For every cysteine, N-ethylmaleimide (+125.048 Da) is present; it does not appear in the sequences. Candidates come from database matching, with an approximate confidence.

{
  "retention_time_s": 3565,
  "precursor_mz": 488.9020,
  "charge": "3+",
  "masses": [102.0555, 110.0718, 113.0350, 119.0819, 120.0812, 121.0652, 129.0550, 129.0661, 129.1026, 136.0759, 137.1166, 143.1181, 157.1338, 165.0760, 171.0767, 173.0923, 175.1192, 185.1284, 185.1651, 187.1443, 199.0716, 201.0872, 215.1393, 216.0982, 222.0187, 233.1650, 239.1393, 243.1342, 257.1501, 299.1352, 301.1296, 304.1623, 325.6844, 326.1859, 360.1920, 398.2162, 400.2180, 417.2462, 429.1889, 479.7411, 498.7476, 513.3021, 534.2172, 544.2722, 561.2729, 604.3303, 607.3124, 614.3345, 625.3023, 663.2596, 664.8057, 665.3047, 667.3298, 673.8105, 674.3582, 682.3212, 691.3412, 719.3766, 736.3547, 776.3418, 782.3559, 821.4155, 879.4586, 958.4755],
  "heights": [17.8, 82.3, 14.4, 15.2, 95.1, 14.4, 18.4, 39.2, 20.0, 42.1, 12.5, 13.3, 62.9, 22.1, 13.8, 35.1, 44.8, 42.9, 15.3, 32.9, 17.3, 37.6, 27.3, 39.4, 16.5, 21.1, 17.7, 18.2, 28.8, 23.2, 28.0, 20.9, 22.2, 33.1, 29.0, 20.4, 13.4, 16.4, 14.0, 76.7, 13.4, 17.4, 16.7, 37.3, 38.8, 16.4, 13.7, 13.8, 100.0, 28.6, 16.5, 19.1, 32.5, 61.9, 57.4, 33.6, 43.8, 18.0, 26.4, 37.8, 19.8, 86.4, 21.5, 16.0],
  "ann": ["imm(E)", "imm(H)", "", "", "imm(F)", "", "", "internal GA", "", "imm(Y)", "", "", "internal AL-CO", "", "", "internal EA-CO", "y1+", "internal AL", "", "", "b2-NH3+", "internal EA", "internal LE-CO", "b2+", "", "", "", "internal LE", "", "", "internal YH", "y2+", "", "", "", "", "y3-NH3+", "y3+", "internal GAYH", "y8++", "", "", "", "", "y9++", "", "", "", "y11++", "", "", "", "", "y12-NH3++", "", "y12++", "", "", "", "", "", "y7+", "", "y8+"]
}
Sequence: TNGAYHFGEALER - very strong, 99%
Intensity explained: 56%
Precursor neutral mass: 1463.684 Da

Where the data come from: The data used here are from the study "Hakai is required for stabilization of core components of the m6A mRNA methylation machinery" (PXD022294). Sampled organism(s): Drosophila melanogaster. The study asks how the E3 ubiquitin ligase Hakai contributes to the m6A mRNA methyltransferase complex in Drosophila S2R+ cells. Proteome analyses compared Hakai-depleted cells with lacZ dsRNA control cells using SILAC forward and reverse label swaps, and label-free proteomes were acquired for control knockdowns. Conditions of this sample: strain: S2R+; material: cells; silac mix: Hakai knockdown (heavy) vs lacZ control knockdown (light), forward. Digestion: trypsin. Spectra were acquired by HCD fragmentation; the instrument was Q Exactive Plus.